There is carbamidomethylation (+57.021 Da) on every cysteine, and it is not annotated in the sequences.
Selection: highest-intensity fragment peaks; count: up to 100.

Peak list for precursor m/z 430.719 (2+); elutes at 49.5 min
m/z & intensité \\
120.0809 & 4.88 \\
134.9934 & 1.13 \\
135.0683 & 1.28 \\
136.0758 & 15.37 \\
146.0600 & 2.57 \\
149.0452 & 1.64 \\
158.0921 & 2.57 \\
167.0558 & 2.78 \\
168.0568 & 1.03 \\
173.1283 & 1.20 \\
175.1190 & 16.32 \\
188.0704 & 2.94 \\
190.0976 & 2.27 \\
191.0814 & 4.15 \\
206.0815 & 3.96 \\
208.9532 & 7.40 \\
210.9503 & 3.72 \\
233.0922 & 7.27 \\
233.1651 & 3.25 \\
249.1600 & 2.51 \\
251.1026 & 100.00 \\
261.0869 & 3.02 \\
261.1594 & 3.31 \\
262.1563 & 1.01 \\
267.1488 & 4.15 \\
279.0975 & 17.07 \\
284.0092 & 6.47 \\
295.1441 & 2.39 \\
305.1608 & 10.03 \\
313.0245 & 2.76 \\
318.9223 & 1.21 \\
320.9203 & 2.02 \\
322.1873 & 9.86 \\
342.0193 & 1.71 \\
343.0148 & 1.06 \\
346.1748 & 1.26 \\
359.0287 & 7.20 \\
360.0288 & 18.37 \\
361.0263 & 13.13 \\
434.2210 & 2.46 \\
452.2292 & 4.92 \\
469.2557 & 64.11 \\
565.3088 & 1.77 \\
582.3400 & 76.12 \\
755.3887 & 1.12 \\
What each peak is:
mz,ion
120.0809,Imm-F
136.0758,Imm-Y
158.0921,y1-NH3
175.1190,y1
233.1651,int(IF-CO)
251.1026,a2
261.0869,b2-H2O
261.1594,int(IF)
267.1488,int(FF-CO)
279.0975,b2
295.1441,int(FF)
305.1608,y2-NH3
322.1873,y2
452.2292,y3-NH3
469.2557,y3
565.3088,y4-NH3
582.3400,y4
Top hit: DYIFFR
Probability correct: 0.85
Alternatives: DYLFFR, 0.10
The I/L forms fit the peaks equally well.
Modified residues: none
Elemental formula: C43H57N9O10
Share of listed intensity explained: 76%
Bond coverage: 4 of 5
Measured neutral mass: 859.423 Da

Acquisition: The sample derives from Homo sapiens. Proteins were proteolysed with trypsin. The technique used to fragment the peptides was HCD.